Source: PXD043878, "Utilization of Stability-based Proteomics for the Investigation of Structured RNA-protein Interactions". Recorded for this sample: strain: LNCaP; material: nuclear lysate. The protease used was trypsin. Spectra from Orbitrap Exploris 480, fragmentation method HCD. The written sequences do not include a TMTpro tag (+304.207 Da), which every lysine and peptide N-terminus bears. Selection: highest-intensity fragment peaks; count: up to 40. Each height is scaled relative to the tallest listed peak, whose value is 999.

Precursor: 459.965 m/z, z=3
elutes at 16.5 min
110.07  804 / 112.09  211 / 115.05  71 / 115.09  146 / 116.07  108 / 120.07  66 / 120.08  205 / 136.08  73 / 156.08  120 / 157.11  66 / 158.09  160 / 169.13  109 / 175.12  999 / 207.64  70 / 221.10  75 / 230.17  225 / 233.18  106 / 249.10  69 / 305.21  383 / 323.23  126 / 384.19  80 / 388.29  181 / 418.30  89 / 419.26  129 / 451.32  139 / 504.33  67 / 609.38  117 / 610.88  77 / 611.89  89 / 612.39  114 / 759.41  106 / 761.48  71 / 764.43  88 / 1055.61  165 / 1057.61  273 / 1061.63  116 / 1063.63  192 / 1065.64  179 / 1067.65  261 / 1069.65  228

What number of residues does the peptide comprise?
Number of residues: 7.

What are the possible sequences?
NVKGPVR
Match probability: 0.98

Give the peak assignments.
112.09 is immonium R-NH3, 157.11 is y1-H2O, 158.09 is y1-NH3, 175.12 is y1, 305.21 is intact tag, 419.26 is b1, 504.33 is b4^2

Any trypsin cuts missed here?
1, located after K3.

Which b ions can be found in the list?
b1 and b4.

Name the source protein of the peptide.
Small ribosomal subunit protein eS28 (RPS28, P62857), residues 45 to 51.